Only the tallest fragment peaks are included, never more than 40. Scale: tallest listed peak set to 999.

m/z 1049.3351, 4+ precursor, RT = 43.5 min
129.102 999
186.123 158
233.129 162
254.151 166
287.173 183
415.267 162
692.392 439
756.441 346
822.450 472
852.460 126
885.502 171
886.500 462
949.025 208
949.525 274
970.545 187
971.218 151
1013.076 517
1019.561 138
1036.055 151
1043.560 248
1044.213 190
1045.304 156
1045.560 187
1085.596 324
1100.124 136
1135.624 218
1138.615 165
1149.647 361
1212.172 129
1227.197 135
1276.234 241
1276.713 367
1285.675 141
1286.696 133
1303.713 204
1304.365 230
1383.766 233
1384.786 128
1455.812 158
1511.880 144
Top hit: TGKPFFLYLAFPAPHGNLVVPGVPYPSGGGLKGGLQWVKK
Match confidence: 40%
Also possible: KTGKPFFLYLAFPAPHGNLVVPGVPYPSGGGLKGGLQWVK (15%)
More than one peptide fits the precursor and some of the fragments.
Precursor neutral mass: 4193.311 Da
Annotated peaks (first sequence):
129.102 999 y1-H2O
186.123 158 ?
233.129 162 ?
254.151 166 int. VPG
287.173 183 b3
415.267 162 ?
692.392 439 ?
756.441 346 y15^2
822.450 472 ?
852.460 126 ?
885.502 171 ?
886.500 462 y17^2
949.025 208 ?
949.525 274 ?
970.545 187 y29^3
971.218 151 ?
1013.076 517 y20^2
1019.561 138 y30^3
1036.055 151 b19^2
1043.560 248 ?
1044.213 190 ?
1045.304 156 ?
1045.560 187 ?
1085.596 324 b20^2
1100.124 136 ?
1135.624 218 ?
1138.615 165 b10
1149.647 361 ?
1212.172 129 b23^2
1227.197 135 ?
1276.234 241 ?
1276.713 367 ?
1285.675 141 b11
1286.696 133 ?
1303.713 204 ?
1304.365 230 ?
1383.766 233 ?
1384.786 128 ?
1455.812 158 ?
1511.880 144 y15

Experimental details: The sample analysed here came from Akkermansia muciniphila ATCC BAA-835. Sample conditions: strain: MucT (ATCC BAA-835); material: cells; medium: basal medium; treatment: vehicle control; time: 12 h. Peptides were generated by digestion with trypsin. Instrument: Orbitrap Exploris 480, HCD.